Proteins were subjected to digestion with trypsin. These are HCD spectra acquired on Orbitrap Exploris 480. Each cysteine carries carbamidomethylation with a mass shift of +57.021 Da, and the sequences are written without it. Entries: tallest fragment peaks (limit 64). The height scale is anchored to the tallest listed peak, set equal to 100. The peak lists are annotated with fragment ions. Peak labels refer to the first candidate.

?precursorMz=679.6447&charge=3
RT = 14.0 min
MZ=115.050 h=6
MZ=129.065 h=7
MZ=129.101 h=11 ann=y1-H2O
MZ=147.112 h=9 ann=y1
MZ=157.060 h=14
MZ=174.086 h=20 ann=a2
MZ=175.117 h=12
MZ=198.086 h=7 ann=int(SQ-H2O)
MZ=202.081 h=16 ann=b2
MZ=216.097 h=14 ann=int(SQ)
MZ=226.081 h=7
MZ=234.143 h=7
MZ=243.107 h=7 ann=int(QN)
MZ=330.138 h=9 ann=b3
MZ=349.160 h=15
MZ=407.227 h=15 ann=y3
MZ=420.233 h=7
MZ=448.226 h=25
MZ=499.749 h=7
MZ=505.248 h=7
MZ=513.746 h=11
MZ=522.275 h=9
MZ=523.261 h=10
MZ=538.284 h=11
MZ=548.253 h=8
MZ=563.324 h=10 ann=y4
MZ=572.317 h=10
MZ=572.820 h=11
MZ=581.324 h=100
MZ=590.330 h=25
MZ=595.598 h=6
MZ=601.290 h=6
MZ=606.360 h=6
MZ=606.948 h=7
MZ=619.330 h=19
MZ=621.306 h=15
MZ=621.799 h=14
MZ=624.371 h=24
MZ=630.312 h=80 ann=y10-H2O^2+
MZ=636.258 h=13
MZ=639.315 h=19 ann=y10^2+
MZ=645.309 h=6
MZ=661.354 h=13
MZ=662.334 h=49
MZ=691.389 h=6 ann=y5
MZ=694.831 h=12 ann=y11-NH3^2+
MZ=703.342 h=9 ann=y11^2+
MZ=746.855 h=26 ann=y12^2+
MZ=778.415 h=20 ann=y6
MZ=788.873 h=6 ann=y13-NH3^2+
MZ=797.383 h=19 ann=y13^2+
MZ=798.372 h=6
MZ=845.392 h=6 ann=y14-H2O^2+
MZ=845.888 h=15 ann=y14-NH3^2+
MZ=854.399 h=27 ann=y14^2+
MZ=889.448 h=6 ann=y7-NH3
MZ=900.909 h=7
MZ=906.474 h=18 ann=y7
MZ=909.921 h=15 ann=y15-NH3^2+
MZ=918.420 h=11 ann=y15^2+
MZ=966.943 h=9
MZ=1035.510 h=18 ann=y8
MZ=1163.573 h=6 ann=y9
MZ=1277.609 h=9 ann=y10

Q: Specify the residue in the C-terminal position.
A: Lysine (K).

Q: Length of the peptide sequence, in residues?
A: Number of residues: 17.

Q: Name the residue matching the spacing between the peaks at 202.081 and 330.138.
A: The residue mass of glutamine (Q) is 128.059, which matches the gap of 128.057.

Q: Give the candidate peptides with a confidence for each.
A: {"NSQNTSQNQEQSQRPYK": "near certain"}

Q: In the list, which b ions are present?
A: b2 and b3.

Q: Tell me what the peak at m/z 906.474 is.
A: The peak at m/z 906.474 is the ion y7, which here means the last 7 residues (QSQRPYK), charge 1+.